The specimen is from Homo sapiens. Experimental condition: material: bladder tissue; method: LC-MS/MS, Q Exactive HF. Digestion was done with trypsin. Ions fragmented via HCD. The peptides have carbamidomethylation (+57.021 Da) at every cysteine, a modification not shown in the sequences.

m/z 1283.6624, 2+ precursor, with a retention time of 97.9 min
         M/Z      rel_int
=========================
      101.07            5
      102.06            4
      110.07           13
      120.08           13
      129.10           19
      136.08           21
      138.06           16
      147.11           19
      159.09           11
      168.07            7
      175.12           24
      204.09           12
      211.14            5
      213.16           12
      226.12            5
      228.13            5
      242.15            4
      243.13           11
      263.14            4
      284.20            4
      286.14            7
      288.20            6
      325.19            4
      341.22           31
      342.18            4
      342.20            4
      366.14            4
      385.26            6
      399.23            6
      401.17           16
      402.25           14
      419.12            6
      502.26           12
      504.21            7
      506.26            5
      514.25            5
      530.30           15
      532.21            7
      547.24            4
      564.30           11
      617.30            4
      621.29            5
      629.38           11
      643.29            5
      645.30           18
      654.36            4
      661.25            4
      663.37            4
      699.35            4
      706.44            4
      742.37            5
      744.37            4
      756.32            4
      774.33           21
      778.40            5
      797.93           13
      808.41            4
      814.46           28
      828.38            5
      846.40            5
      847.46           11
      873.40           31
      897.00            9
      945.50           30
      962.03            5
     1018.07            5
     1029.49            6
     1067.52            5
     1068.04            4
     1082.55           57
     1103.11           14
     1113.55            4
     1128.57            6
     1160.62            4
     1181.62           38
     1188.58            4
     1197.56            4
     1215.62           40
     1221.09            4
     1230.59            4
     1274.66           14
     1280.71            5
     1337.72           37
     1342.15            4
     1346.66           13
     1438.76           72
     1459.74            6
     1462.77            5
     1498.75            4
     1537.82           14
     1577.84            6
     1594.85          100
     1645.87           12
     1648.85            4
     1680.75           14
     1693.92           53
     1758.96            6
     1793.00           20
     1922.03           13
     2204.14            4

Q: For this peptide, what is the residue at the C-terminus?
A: It is arginine (R).

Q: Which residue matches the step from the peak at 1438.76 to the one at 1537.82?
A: The residue mass of valine (V) is 99.07, which matches the gap of 99.06.

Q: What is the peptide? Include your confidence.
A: MDDGLLEVVGVTGVVHMGQVQGGLR, 99%

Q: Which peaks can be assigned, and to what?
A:
101.07 imm. Q
102.06 imm. E
110.07 imm. H
175.12 y1
228.13 int. QV
243.13 int. LE
284.20 int. GLL
286.14 int. DGL
288.20 y2
342.18 int. VQGG
342.20 int. LEV
399.23 int. DGLL
401.17 int. DDGL
402.25 y4
419.12 b4
504.21 a5
530.30 y5
532.21 b5
617.30 a6
629.38 y6
645.30 b6
756.32 b7-H2O
774.33 b7
797.93 y16^2+
814.46 y8
847.46 y17^2+
873.40 b8
897.00 y18^2+
945.50 y9
1018.07 y20^2+
1029.49 b10
1082.55 y10
1103.11 y22^2+
1128.57 b11
1160.62 y23^2+
1181.62 y11
1274.66 prec-H2O^2+
1337.72 y13
1438.76 y14
1537.82 y15
1577.84 y16-NH3
1594.85 y16
1693.92 y17
1793.00 y18
1922.03 y19

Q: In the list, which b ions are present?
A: b4, b5, b6, b7, b8, b10 and b11.